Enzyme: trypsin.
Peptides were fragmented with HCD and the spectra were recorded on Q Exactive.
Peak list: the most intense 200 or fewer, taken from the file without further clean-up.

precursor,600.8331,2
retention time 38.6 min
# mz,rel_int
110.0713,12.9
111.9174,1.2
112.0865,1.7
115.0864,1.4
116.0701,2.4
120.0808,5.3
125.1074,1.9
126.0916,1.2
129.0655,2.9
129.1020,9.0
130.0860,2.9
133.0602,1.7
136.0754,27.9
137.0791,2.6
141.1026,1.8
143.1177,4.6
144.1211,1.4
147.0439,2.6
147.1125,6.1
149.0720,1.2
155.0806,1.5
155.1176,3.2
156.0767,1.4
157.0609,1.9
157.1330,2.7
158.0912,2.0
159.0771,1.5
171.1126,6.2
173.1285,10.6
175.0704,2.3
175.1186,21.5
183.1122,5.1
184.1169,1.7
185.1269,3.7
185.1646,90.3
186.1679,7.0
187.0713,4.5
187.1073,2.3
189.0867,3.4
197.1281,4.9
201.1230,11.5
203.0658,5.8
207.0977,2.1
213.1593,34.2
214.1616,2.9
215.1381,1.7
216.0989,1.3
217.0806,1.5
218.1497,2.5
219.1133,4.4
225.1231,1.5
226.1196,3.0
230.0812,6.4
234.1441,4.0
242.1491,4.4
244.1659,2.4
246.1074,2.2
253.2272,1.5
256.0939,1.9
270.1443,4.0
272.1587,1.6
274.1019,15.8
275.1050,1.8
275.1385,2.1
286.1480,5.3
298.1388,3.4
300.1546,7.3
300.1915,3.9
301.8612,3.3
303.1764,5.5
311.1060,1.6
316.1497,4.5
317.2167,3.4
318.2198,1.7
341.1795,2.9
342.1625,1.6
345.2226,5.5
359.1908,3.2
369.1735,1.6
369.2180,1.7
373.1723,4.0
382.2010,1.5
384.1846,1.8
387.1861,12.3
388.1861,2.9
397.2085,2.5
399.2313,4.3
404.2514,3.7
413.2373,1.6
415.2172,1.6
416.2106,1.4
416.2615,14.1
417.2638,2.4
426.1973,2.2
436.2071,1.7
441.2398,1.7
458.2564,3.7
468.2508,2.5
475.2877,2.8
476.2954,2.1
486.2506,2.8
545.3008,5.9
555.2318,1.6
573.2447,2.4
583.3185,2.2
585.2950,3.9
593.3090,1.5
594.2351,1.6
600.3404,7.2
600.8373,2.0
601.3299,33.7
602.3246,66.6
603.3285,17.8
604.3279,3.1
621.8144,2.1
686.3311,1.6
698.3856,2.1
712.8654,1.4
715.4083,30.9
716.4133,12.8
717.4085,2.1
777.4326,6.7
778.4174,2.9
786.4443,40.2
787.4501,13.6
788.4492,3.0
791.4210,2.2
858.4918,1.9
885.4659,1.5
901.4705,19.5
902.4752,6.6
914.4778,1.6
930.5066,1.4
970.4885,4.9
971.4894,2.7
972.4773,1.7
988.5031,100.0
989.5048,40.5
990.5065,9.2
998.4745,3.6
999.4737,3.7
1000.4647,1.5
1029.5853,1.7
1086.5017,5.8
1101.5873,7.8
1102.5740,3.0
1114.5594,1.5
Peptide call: VLSDALGELQR
Confidence in the match: 0.99
Lower-ranked matches: -
Calculated mass: 1199.6510 Da
Precursor error: +0.5 ppm
Backbone bonds with an ion: 9 of 10
Observed mass: 1199.652 Da
Residues the ladder does not order: L6-G7
Peak assignments: y9 (988.5031) | a2 (185.1646) | y9 iso1 (989.5048) | y7 (786.4443) | b2 (213.1593) | y6 (715.4083) | y1 (175.1186) | y8 (901.4705) | internal-SDA (274.1019) | y3 (416.2615) | y7 iso1 (787.4501) | y6 iso1 (716.4133) | internal-LSDA (387.1861) | internal-LS (201.1230) | internal-LS-CO (173.1285) | y9 iso2 (990.5065) | y10 (1101.5873) | internal-DAL (300.1546) | a2 iso1 (186.1679) | y8 iso1 (902.4752) | internal-LG (171.1126) | y4 (545.3008) | internal-SD (203.0658) | y2 (303.1764) | y2-NH3 (286.1480) | internal-LS-H2O (183.1122) | y9-H2O (970.4885) | internal-LG-CO (143.1177) | internal-LSD (316.1497) | internal-DA (187.0713) | internal-LQ (242.1491) | y3-NH3 (399.2313) | b3 (300.1915) | y5-NH3 (585.2950) | internal-AL (185.1269) | a5 (458.2564) | internal-LSD-H2O (298.1388) | y7 iso2 (788.4492) | internal-LSDA iso1 (388.1861) | b2 iso1 (214.1616) | b5 (486.2506) | y9-H2O iso1 (971.4894) | internal-AL-CO (157.1330) | b4-H2O (397.2085) | y3 iso1 (417.2638) | internal-SD-CO (175.0704) | y6-NH3 (698.3856) | y1-NH3 (158.0912) | internal-SDA-H2O (256.0939) | internal-SDA iso1 (275.1050) | imm(R-NH3) (112.0865) | internal-LS-H2O iso1 (184.1169) | internal-LGEL (413.2373) | b4 (415.2172) | internal-DA-CO (159.0771)